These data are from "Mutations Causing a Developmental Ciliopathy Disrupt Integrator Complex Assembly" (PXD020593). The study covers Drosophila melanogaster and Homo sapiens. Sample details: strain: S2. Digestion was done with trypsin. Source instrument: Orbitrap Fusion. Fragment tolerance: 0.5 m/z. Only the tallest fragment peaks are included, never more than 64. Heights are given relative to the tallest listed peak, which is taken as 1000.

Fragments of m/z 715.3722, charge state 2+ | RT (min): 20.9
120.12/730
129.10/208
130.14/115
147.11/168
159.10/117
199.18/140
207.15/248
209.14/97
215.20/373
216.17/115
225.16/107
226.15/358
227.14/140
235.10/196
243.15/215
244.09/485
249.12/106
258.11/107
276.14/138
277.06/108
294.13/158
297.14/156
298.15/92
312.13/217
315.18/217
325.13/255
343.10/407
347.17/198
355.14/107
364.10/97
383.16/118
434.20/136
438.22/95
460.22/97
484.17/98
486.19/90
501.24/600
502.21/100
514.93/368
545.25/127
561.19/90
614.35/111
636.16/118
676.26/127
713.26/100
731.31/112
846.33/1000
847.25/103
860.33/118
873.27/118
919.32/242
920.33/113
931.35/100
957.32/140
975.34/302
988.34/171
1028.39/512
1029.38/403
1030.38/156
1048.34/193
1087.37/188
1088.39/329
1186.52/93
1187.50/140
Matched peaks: 147.11: y1 +K, 276.14: y2 +E, 501.24: y4 +PQ, 614.35: y5 +L, 713.26: y6 +V, 873.27: y7 +C[Carbamidomethyl], 988.34: y8 +D, 1087.37: y9 +V, 1186.52: y10 +V, 244.09: b3 +VSG, 343.10: b4 +V, 129.10: y1-H2O, 258.11: y2-H2O, 484.17: y4-NH3, 226.15: b3-H2O, 325.13: b4-H2O, 159.10: a2, 315.18: a4, 502.21: y4 M+1
Match: VSGVVDC[Carbamidomethyl]VLPQEK [almost certain, 99%]
Modified residues: carbamidomethylation on C7; Monoisotopic mass: 1428.7283 Da; Share of listed intensity explained: 31%; Bonds covered: 9 of 12; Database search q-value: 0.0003; Source protein: Nucleosome-remodeling factor subunit NURF301 (E(bx), Q9W0T1); Taxon: Drosophila melanogaster; Measured neutral mass: 1428.730 Da; Residues the ladder does not order: V1-G3, P10-Q11